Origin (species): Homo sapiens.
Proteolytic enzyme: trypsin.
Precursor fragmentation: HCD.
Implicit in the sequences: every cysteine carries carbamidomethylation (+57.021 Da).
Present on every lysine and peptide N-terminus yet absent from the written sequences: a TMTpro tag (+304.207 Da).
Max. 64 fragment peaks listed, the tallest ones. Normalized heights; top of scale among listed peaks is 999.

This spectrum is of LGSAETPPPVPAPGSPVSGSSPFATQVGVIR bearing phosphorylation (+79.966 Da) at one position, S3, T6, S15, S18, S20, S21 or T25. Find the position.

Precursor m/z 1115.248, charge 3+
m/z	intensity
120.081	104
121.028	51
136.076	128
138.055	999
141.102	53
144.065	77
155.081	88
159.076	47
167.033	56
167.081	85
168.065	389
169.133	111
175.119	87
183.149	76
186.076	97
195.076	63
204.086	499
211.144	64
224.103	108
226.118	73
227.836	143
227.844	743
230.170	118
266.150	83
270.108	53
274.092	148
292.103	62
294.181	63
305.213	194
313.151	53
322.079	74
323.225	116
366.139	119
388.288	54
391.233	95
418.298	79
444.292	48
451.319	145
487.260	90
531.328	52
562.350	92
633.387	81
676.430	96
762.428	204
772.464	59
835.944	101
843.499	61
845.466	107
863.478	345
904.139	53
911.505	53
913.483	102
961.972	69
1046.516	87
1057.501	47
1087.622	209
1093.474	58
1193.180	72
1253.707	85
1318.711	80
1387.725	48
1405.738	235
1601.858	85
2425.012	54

The site is S15, that is, LGSAETPPPVPAPGS(+79.97)PVSGSSPFATQVGVIR. The signal assigned to y14+ at 1405.738 and y16+ at 1601.858 is compatible with S15 and not with S18. The signal assigned to y13+ at 1318.711, y14+ at 1405.738 and y16+ at 1601.858 is compatible with S15 and not with S20. y13+ at 1318.711, y14+ at 1405.738 and y16+ at 1601.858 will fit S15 but will not fit S21.

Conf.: 98%
Labelled peaks: {"120.081": "imm. F", "175.119": "y1+", "226.118": "APG internal", "266.150": "PAP internal", "294.181": "PPV internal", "305.213": "tag ion", "322.079": "PGS(+79.97) internal", "391.233": "PPPV internal", "418.298": "b1+", "444.292": "y4+", "562.350": "b3+", "633.387": "b4+", "762.428": "b5+", "772.464": "y7+", "835.944": "y17-H3PO4++", "843.499": "y8+", "845.466": "b6-H2O+", "863.478": "b6+", "961.972": "y19++", "1087.622": "y10+", "1253.707": "b10+", "1318.711": "y13+", "1387.725": "y14-H2O+", "1405.738": "y14+", "1601.858": "y16+"}